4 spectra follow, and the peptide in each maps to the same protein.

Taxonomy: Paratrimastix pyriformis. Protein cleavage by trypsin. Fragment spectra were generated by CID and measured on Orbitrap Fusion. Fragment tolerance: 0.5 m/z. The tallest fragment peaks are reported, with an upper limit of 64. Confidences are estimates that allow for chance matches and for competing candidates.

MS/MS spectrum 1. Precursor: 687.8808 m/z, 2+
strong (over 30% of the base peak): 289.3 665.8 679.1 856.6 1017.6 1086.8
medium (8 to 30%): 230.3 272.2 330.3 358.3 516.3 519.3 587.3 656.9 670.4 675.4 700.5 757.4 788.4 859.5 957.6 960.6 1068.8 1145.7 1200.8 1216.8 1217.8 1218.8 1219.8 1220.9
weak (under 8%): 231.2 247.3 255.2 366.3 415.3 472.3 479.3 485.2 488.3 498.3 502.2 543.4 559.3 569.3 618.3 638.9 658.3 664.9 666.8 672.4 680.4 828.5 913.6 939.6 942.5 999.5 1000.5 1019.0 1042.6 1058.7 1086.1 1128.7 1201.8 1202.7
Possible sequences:
#1 [TMT6plex]-QGTALGVTENR [firm, 99%]
Interpreted peaks: 289.3 -> y2; 519.3 -> y4; 618.3 -> y5; 675.4 -> y6; 788.4 -> y7; 859.5 -> y8; 960.6 -> y9; 1017.6 -> y10; 358.3 -> b1; 415.3 -> b2; 516.3 -> b3; 587.3 -> b4; 700.5 -> b5; 757.4 -> b6; 856.6 -> b7; 957.6 -> b8; 1086.8 -> b9; 1200.8 -> b10; 272.2 -> y2-17; 942.5 -> y9-18; 999.5 -> y10-18; 498.3 -> b3-18; 569.3 -> b4-18; 939.6 -> b8-18; 330.3 -> a1; 488.3 -> a3; 559.3 -> a4; 1058.7 -> a9; 679.1 -> prec-18^2+; 1201.8 -> b10 isotope

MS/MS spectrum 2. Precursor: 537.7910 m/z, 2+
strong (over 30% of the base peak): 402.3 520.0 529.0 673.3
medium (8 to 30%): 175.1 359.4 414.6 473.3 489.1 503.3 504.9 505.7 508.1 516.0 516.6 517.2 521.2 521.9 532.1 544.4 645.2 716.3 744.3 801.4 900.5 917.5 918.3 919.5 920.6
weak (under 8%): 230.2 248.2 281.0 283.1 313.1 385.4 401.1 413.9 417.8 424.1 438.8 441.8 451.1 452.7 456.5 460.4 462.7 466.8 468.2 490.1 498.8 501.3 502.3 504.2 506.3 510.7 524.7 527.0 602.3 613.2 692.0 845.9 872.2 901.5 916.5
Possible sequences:
#1 [TMT6plex]-ENAEAGVR [firm, 99%]
Interpreted peaks: 175.1 -> y1; 402.3 -> y4; 602.3 -> y6; 716.3 -> y7; 473.3 -> b2; 544.4 -> b3; 673.3 -> b4; 744.3 -> b5; 801.4 -> b6; 900.5 -> b7; 529.0 -> prec-18^2+; 901.5 -> b7 isotope

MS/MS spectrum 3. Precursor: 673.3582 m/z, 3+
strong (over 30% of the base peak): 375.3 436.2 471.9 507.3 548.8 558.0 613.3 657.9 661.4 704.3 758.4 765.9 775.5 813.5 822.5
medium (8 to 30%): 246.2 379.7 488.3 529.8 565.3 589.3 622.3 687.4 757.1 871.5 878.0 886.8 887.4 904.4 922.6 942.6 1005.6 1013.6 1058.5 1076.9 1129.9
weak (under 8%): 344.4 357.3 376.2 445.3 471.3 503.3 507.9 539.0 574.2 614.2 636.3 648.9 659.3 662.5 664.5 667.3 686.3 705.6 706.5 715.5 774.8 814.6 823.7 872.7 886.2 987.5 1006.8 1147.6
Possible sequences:
#1 [TMT6plex]-SQIEAIAATEADTLEAR [firm, 99%]
Interpreted peaks: 246.2 -> y2; 375.3 -> y3; 488.3 -> y4; 589.3 -> y5; 704.3 -> y6; 775.5 -> y7; 904.4 -> y8; 1005.6 -> y9; 503.3 -> y9^2+; 539.0 -> y10^2+; 1147.6 -> y11; 574.2 -> y11^2+; 445.3 -> b2; 687.4 -> b4; 758.4 -> b5; 871.5 -> b6; 942.6 -> b7; 1013.6 -> b8; 507.3 -> b8^2+; 558.0 -> b9^2+; 657.9 -> b11^2+; 715.5 -> b12^2+; 765.9 -> b13^2+; 822.5 -> b14^2+; 886.8 -> b15^2+; 922.6 -> b16^2+; 357.3 -> y3-18; 471.3 -> y4-17; 686.3 -> y6-18; 987.5 -> y9-18; 1058.5 -> y10-18; 529.8 -> y10-18^2+; 565.3 -> y11-18^2+; 548.8 -> b9-18^2+; 613.3 -> b10-18^2+; 648.9 -> b11-18^2+; 757.1 -> b13-18^2+; 813.5 -> b14-18^2+; 878.0 -> b15-18^2+; 376.2 -> y3 isotope

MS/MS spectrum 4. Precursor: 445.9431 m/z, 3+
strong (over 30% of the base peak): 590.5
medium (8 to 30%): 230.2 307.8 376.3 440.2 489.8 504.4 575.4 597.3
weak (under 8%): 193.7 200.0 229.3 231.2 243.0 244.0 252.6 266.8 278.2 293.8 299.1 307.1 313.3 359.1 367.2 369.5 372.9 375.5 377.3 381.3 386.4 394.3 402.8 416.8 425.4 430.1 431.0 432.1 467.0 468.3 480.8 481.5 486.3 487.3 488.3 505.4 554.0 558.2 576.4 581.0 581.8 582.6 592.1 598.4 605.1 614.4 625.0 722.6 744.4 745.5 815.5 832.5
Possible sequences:
#1 [TMT6plex]-RVEFAQK[TMT6plex] [firm, 99%]
Interpreted peaks: 376.3 -> y1; 504.4 -> y2; 575.4 -> y3; 722.6 -> y4; 193.7 -> b1^2+; 307.8 -> b3^2+; 381.3 -> b4^2+; 416.8 -> b5^2+; 480.8 -> b6^2+; 597.3 -> b3-17; 440.2 -> prec-18^3+; 377.3 -> y1 isotope; 505.4 -> y2 isotope; 576.4 -> y3 isotope; 598.4 -> b3-17 isotope

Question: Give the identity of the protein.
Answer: Alpha-actinin A (PAPYR_10900, A0ABQ8U4V7).